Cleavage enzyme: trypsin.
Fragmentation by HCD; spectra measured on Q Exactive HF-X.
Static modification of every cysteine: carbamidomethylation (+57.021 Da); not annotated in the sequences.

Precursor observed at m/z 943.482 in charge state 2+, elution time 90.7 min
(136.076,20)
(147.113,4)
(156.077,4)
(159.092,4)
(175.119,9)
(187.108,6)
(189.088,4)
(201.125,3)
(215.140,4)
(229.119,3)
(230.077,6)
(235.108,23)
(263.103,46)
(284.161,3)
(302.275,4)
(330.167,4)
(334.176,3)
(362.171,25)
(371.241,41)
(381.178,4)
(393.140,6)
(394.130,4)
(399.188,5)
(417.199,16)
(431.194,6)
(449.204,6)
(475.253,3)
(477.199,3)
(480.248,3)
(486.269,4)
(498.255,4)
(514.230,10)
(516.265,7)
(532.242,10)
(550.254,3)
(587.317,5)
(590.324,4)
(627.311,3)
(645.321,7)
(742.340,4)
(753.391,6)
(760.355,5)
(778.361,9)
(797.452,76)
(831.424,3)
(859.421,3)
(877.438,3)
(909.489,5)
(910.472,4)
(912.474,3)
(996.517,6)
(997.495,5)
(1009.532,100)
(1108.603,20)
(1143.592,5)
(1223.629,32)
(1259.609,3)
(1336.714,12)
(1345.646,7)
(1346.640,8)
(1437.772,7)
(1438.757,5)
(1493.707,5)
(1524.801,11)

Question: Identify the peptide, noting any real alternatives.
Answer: DFVSTLDVPDPITDPVR (prob. 0.99)

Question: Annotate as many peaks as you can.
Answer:
| m/z | ion |
|---|---|
| 175.12 | y(1) |
| 187.11 | internal VS |
| 189.09 | internal ST |
| 201.13 | internal LD-CO |
| 215.14 | internal TL |
| 229.12 | internal LD |
| 235.11 | a(2) |
| 263.10 | b(2) |
| 330.17 | internal TLD |
| 334.18 | a(3) |
| 362.17 | b(3) |
| 371.24 | y(3) |
| 417.20 | internal STLD |
| 431.19 | b(4)-H2O |
| 449.20 | b(4) |
| 486.27 | y(4) |
| 532.24 | b(5)-H2O |
| 550.25 | b(5) |
| 587.32 | y(5) |
| 645.32 | b(6)-H2O |
| 760.36 | b(7)-H2O |
| 778.36 | b(7) |
| 797.45 | y(7) |
| 859.42 | b(8)-H2O |
| 877.44 | b(8) |
| 912.47 | y(8) |
| 1009.53 | y(9) |
| 1108.60 | y(10) |
| 1223.63 | y(11) |
| 1336.71 | y(12) |
| 1437.77 | y(13) |
| 1524.80 | y(14) |

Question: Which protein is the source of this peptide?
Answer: RING-type domain-containing protein (Esi_0342_0012, D7FYD8), residues 74 to 90.

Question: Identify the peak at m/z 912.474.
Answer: mz=912.474; ion=y(8); description=the last 8 residues (DPITDPVR), charge 1+

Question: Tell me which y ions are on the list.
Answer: y1, y3, y4, y5, y7, y8, y9, y10, y11, y12, y13 and y14.